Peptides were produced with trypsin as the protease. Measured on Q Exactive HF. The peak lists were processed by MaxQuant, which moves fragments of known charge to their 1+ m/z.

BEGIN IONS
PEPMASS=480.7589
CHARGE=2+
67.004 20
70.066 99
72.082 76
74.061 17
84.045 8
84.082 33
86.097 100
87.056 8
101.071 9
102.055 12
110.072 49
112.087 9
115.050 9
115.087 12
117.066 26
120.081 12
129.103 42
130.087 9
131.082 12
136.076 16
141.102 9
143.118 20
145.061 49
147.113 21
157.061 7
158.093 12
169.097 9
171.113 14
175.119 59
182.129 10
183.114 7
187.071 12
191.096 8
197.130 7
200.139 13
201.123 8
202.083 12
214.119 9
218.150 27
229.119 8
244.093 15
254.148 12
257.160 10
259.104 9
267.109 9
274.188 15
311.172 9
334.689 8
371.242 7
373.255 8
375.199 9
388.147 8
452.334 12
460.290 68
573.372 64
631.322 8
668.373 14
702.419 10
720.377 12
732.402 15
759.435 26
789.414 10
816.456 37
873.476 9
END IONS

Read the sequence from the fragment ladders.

Neutral precursor mass: 959.503 Da, from m/z 480.7589 at charge 2+.

y series (read from the C-terminus; start 19.018, water plus a proton):
y1 175.119: +156.101 = R
y2 274.188: +99.069 = V
y3 373.255: +99.067 = V
y4 460.290: +87.035 = S
y5 573.372: +113.082 = L/I
y6 702.419: +129.047 = E
y7 759.435: +57.016 = G
y8 816.456: +57.021 = G
y9 873.476: +57.020 = G
Mass difference, last y ion to MH+: 87.03 = S

b ions read from the N-terminal end; the starting point is a proton (1.007):
b2 145.061: +144.054 = a gap (could be G + S, in either order)
b3 202.083: +57.022 = G
b4 259.104: +57.021 = G
b5 388.147: +129.043 = E

So the match is SGGGELSVVR, and its mass works out to 959.504 Da. Telling L from I takes more than these masses.

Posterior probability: 99%
Identified fragments: 86.097 (imm. L/I); 72.082 (imm. V); 460.290 (y4); 573.372 (y5); 175.119 (y1); 145.061 (b2); 816.456 (y8); 117.066 (a2); 759.435 (y7); 274.188 (y2); 244.093 (internal-GGE); 202.083 (b3); 158.093 (y1-NH3); 102.055 (imm. E); 187.071 (internal-GE); 257.160 (y2-NH3); 702.419 (y6); 259.104 (b4); 115.050 (internal-GG); 112.087 (imm. R-NH3); 873.476 (y9); 201.123 (internal-LS); 388.147 (b5); 373.255 (y3); 87.056 (internal-GG-CO); 84.045 (imm. E-H2O); 183.114 (internal-LS-H2O)